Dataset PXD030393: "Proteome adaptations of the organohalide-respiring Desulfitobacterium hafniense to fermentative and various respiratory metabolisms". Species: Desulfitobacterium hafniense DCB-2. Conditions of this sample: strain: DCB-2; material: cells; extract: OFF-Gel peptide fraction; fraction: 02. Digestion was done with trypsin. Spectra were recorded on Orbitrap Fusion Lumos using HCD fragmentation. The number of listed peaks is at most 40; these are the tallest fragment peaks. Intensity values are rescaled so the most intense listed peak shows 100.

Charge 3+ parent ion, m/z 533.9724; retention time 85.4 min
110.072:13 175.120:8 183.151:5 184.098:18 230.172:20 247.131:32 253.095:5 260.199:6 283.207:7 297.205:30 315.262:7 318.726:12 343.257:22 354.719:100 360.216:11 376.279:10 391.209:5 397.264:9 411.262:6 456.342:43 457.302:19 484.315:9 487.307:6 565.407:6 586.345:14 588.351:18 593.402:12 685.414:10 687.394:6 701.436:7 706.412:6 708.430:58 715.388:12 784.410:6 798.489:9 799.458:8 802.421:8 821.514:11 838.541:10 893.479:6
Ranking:
#1 (tmt)-LNEESPLTAQLR - 0.99
Molecular formula: C66[13C]4H119N18[15N]O23
Precursor error: +7.7 ppm
Share of listed intensity explained: 27%
Organism: Desulfitobacterium hafniense
Order not shown by the fragments: A9-L11
Assignments:
175.12: y(1) +R
487.31: y(4) +AQL
588.35: y(5) +T
701.44: y(6) +L
798.49: y(7) +P
343.26: b(1) +(tmt)-L
457.30: b(2) +N
586.35: b(3) +E
715.39: b(4) +E
802.42: b(5) +S
784.41: b(5)-H2O
315.26: a(1)
687.39: a(4)
230.17: tag ion